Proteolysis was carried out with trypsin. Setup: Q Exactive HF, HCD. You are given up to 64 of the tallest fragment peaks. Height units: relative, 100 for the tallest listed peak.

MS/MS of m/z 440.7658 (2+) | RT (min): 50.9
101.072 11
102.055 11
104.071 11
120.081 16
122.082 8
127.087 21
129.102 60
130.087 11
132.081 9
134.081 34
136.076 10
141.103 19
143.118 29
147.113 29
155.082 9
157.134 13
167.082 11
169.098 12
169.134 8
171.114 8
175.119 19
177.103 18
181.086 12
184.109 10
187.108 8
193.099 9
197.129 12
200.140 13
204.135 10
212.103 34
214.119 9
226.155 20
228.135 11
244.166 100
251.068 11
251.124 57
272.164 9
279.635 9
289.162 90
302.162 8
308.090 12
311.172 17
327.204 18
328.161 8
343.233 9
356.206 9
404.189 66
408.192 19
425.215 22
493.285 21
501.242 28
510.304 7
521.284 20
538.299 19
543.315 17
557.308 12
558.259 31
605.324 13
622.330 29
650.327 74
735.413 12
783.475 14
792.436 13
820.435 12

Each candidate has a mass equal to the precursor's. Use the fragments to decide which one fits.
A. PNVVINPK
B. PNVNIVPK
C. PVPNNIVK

Answer: B

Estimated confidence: firm, 99%
Ion assignments:
129.10  y1-H2O
130.09  y1-NH3
147.11  y1
184.11  a2
212.10  b2
226.16  y2-H2O
244.17  y2
311.17  b3
327.20  int. VNI
328.16  int. NVN
343.23  y3
408.19  b4-NH3
425.22  b4
510.30  a5
538.30  b5
783.48  y7